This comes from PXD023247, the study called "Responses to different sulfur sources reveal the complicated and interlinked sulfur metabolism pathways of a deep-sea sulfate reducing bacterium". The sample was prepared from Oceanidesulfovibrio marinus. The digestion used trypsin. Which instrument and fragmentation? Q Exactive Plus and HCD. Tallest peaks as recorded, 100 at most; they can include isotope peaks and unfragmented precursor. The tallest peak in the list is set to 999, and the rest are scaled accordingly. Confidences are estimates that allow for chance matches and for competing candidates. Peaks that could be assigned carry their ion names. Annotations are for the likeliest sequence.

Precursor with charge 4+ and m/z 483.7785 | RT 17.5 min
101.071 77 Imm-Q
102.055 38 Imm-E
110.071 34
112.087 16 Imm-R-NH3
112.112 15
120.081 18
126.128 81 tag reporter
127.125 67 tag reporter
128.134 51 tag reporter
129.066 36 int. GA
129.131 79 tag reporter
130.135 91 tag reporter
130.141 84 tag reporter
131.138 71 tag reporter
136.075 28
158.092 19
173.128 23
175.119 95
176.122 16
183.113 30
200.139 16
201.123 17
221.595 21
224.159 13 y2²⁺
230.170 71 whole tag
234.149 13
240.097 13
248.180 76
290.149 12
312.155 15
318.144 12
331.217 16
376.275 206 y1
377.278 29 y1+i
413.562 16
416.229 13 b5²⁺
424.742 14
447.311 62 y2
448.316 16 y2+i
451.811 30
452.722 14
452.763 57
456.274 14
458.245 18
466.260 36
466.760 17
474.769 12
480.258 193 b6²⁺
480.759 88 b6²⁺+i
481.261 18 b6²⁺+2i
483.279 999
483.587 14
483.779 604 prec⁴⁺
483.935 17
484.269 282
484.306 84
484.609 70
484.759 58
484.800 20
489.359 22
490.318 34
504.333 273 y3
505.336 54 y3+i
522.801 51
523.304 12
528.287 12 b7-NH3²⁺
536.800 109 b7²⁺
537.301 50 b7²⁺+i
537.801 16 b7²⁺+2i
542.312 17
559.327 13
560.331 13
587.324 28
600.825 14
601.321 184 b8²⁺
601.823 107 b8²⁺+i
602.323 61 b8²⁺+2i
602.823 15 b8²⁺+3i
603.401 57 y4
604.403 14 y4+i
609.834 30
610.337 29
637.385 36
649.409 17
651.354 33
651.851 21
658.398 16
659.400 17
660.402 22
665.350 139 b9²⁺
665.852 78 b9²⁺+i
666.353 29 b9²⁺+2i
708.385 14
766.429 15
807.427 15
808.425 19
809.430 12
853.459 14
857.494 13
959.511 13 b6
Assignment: (+229.16)-RQSETQIEQVGAK(+229.16)
Confidence: confident, 99%
Mods: a TMT 6/10/11-plex tag on the N-terminus and a TMT 6/10/11-plex tag on K13
Bonds covered: 8 of 12
Precursor neutral mass: 1931.085 Da